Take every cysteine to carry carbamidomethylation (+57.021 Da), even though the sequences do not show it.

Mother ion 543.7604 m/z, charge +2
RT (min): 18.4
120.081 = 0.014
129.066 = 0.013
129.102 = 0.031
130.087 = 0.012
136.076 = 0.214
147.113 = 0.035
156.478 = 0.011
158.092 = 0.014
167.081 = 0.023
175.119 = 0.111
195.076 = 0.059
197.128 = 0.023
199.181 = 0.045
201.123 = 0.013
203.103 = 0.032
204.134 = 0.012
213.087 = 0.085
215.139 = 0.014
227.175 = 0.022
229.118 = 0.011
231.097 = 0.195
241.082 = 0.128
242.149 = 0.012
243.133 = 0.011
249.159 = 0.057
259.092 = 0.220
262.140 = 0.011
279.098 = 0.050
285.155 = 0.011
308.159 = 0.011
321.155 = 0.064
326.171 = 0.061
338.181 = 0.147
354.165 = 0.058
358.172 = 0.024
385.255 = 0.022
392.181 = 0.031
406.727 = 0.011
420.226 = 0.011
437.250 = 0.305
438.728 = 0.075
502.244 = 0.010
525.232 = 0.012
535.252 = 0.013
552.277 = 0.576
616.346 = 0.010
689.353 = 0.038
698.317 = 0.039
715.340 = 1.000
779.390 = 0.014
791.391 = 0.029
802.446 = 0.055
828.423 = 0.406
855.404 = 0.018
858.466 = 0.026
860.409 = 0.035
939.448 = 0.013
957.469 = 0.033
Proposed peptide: EQ(+0.98)IYDVYR
P(correct): 99%
Molecular formula: C49H71N11O17
Bonds covered: 7 of 7
Source protein: Eukaryotic initiation factor 4A-III (EIF4A3, P38919)
Location: 199-206
Observed mass: 1085.506 Da
Residues whose order the peaks leave open: none
Matched peaks:
imm(Y) 136.076
y1-NH3 158.092
y1 175.119
Q(+0.98)I-CO internal 215.139
a2 231.097
b2-H2O 241.082
Q(+0.98)I internal 243.133
b2 259.092
YD internal 279.098
y2-NH3 321.155
y2 338.181
b3-H2O 354.165
y5^2 358.172
IYD internal 392.181
y3-NH3 420.226
y3 437.250
y4 552.277
y5-NH3 698.317
y5 715.340
y6 828.423
y7-H2O 939.448
y7 957.469

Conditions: Source species: Homo sapiens. Proteolysis: trypsin. The method of fragmentation was HCD.